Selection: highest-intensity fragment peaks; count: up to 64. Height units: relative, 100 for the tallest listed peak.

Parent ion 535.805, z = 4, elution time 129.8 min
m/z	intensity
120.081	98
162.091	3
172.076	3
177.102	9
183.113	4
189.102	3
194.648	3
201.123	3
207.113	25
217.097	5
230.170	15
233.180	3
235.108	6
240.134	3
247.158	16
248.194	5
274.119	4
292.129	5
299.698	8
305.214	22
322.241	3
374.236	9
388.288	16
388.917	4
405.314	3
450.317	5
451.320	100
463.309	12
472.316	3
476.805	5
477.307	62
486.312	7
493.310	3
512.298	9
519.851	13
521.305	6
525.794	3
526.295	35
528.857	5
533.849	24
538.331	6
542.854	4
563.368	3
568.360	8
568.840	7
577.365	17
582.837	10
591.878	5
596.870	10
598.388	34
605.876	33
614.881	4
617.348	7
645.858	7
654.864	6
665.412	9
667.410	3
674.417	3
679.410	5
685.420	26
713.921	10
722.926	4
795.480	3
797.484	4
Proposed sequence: [TMTpro]-S[Phospho]FK[TMTpro]LSGFSFK[TMTpro] [high]
Elemental formula: C80[13C]21H158N15[15N]6O26P | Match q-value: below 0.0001 | Source protein: Myristoylated alanine-rich C-kinase substrate (MARCKS, P29966) | Location: 163-172 | Observed mass: 2139.191 Da | Stretches of unproven order: S1-K3, S5-G6
Peak labels: {"451.320": "y(1)", "598.388": "y(2)", "299.698": "y(2)++", "685.420": "y(3)", "526.295": "b(3)++", "582.837": "b(4)++", "654.864": "b(6)++", "667.410": "y(3)-H2O", "521.305": "b(2)-H3PO4", "477.307": "b(3)-H3PO4++", "533.849": "b(4)-H3PO4++", "577.365": "b(5)-H3PO4++", "617.348": "b(5)-H2O++", "605.876": "b(6)-H3PO4++", "645.858": "b(6)-H2O++", "679.410": "b(7)-H3PO4++", "722.926": "b(8)-H3PO4++", "183.113": "internal LS-H2O", "201.123": "internal LS", "207.113": "internal FS-CO", "217.097": "internal FS-H2O", "235.108": "internal FS", "274.119": "internal SGF-H2O", "292.129": "internal SGF", "120.081": "imm(F)", "305.214": "whole tag"}

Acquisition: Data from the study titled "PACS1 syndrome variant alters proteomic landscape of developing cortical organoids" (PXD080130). The sample derives from Homo sapiens. Organoids were sonicated and digested with trypsin on S-Traps, then labelled in five TMTpro 16-plexes with a pooled reference channel. Peptides were split for high-pH reverse-phase fractionation (8 fractions) and Fe-NTA phosphopeptide enrichment (5 fractions), then analysed on an Orbitrap Fusion Lumos. The proteins had been digested by trypsin. For these measurements the instrument was Orbitrap Fusion Lumos and fragmentation was done by HCD.